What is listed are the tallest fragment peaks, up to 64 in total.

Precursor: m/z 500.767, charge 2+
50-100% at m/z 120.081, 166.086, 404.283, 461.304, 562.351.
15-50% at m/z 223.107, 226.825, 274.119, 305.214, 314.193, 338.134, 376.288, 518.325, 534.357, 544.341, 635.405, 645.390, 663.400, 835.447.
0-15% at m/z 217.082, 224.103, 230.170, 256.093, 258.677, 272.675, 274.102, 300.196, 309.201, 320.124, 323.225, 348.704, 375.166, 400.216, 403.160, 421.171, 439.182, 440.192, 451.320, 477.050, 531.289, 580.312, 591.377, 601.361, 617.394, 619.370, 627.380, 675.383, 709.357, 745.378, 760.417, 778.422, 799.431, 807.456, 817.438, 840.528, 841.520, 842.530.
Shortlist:
1. (+304.21)-VGTTDGF | 0.99
Modified residues: a TMTpro tag on the N-terminus
Chemical formula: C38[13C]7H70N8[15N]2O15
Theoretical neutral mass: 999.5198 Da
Bond coverage: 6 of 6
Fragment assignments:
ion	m/z
imm(F)	120.081
y1	166.086
internal-TD	217.082
y2	223.107
internal-TDG-H2O	256.093
internal-TDG	274.102
cleaved tag	305.214
y3-H2O	320.124
y3	338.134
a1	376.288
b1	404.283
y4-H2O	421.171
y4	439.182
b2	461.304
a3	534.357
b3-H2O	544.341
b3	562.351
a4	635.405
b4-H2O	645.390
b4	663.400
b5-H2O	760.417
b5	778.422
a6	807.456
b6-H2O	817.438
b6	835.447

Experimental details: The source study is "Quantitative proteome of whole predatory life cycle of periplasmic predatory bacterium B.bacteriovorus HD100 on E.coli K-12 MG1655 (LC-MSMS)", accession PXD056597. Sampled organism(s): Bdellovibrio bacteriovorus HD100. Protease: trypsin. The mass spectrometer was Orbitrap Fusion Lumos.